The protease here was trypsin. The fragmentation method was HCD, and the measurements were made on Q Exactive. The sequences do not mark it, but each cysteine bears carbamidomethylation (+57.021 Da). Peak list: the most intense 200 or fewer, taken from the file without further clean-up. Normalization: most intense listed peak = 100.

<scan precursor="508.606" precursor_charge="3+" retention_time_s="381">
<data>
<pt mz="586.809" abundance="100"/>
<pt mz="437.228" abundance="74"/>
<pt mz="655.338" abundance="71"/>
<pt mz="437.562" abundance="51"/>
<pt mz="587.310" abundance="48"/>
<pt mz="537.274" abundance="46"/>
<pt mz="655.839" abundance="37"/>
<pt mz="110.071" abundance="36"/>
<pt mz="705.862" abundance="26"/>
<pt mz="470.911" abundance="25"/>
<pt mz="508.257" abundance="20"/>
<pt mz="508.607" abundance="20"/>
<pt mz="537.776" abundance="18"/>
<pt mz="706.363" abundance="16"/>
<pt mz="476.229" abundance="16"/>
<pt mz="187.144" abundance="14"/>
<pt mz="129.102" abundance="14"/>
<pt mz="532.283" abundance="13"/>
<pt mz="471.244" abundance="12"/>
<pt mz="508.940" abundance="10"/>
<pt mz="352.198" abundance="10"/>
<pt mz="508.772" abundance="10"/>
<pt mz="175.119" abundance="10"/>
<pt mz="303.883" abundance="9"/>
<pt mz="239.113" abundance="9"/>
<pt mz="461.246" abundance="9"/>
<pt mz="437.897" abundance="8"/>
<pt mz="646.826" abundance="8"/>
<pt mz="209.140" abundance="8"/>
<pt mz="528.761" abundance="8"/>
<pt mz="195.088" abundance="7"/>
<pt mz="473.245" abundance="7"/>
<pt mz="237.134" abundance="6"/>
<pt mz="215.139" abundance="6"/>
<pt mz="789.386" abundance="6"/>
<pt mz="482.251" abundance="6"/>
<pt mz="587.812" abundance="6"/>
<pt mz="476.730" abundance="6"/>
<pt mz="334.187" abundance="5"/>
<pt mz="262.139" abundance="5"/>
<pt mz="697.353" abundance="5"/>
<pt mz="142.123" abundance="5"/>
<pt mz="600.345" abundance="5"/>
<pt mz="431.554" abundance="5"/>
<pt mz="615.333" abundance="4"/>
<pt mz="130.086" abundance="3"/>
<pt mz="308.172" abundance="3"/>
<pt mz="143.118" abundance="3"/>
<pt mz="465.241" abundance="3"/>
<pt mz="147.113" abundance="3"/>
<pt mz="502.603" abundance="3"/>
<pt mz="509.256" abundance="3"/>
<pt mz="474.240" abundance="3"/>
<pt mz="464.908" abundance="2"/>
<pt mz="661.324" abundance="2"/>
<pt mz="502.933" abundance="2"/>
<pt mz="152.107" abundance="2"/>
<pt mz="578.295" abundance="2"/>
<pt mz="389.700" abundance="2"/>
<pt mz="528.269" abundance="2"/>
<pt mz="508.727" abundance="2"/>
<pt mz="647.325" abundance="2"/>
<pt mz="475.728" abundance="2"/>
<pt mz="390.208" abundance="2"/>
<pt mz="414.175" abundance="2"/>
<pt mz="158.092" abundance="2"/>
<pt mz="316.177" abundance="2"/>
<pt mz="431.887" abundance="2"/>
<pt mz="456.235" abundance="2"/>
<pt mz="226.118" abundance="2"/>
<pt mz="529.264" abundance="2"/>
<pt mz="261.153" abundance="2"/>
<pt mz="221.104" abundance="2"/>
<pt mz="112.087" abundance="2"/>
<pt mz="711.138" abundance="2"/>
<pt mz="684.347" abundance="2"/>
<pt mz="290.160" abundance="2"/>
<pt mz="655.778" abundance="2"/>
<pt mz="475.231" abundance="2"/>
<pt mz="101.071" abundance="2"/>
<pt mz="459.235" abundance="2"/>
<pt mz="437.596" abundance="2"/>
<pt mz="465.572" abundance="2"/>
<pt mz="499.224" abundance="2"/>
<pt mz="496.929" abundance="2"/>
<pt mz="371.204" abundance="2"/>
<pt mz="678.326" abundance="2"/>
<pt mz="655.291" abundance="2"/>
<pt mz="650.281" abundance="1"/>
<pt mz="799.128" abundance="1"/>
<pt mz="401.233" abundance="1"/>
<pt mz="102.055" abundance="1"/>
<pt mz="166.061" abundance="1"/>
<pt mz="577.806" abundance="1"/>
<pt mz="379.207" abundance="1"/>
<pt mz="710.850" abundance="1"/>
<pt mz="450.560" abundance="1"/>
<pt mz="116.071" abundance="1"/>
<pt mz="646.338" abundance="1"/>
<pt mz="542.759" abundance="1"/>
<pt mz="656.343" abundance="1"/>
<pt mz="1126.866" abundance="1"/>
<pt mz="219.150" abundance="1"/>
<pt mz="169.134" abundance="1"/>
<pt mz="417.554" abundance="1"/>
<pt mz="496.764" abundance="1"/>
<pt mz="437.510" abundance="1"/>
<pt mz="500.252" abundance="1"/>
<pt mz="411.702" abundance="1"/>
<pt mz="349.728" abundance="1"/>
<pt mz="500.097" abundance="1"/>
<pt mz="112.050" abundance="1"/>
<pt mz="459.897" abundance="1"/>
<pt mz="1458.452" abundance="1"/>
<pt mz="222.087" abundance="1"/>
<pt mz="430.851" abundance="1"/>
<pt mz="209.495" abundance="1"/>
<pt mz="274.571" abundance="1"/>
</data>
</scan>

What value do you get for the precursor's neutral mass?
A neutral mass of 1522.796 Da follows from (m/z − 1.00728) × 3.

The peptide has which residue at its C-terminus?
R, that is, arginine.

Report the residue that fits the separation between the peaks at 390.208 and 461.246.
The difference is 71.038, which corresponds to alanine (A), residue mass 71.037.

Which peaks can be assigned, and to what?
175.119 (y1), 390.208 (y3), 461.246 (y4), 532.283 (y5), 661.324 (y6), 789.386 (y7), 473.245 (y8^2), 537.274 (y9^2), 586.809 (y10^2), 655.338 (y11^2), 437.228 (y11^3), 705.862 (y12^2), 470.911 (y12^3), 215.139 (b2), 352.198 (b3), 496.764 (b8^2), 158.092 (y1-17), 528.269 (y9-18^2), 528.761 (y9-17^2), 577.806 (y10-18^2), 578.295 (y10-17^2), 646.338 (y11-18^2), 646.826 (y11-17^2), 697.353 (y12-17^2), 334.187 (b3-18), 187.144 (a2), 502.603 (p-18^3), 508.607 (p^3), 209.140 (internal-HV-28), 221.104 (internal-TH-18), 237.134 (internal-HV), 239.113 (internal-TH), 101.071 (immonium Q), 102.055 (immonium E), 110.071 (immonium H), 112.087 (immonium R-17), 437.562 (y11^3 M+1), 437.897 (y11^3 M+2), 471.244 (y12^3 M+1), 502.933 (p-18^3 M+1), 508.940 (p^3 M+1), 529.264 (y9-17^2 M+1), 537.776 (y9^2 M+1), 587.310 (y10^2 M+1), 587.812 (y10^2 M+2), 647.325 (y11-17^2 M+1), 655.839 (y11^2 M+1), 656.343 (y11^2 M+2), 706.363 (y12^2 M+1)

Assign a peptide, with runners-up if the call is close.
LTHVQRQEAAQSR (prob. 99%)